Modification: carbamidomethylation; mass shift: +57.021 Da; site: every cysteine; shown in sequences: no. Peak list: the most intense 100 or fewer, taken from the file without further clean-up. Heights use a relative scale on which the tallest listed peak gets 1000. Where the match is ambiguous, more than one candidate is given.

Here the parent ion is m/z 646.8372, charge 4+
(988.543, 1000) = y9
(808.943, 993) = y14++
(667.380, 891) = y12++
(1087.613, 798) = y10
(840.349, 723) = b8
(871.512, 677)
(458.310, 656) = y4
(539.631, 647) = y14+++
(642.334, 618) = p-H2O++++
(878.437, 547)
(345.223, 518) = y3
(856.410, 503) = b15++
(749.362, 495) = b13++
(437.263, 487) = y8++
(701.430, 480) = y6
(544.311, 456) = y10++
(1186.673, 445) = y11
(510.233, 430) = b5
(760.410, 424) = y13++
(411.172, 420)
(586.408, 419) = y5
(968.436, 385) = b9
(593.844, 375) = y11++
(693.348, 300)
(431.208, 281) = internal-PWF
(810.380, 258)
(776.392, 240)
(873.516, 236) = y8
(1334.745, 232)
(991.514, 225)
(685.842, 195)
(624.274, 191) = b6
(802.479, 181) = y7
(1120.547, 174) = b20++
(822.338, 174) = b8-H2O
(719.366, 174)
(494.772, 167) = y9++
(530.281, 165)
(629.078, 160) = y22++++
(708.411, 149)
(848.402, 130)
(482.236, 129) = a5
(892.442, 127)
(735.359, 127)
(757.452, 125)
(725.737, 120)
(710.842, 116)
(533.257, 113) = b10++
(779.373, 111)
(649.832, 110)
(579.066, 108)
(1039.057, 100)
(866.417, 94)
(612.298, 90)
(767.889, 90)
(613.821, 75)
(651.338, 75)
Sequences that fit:
  ASDHVNTDKPWFVVDATDKILGR, probability 99%
Modifications: none
Molecular formula: C115H178N32O36
Monoisotopic mass: 2583.3082 Da
Precursor mass error: +4.5 ppm
Intensity explained: 72%
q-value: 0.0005
From protein: Large ribosomal subunit protein uL13c (RPL13, Q9SYL9)
Protein's organism: Arabidopsis thaliana
Neutral mass: 2583.320 Da

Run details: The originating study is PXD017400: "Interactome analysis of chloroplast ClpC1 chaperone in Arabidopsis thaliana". This one is from Arabidopsis thaliana. Sample details: material: rosette leaf, StrepTactin affinity eluate. The sample was digested using trypsin. The instrument used was Q Exactive.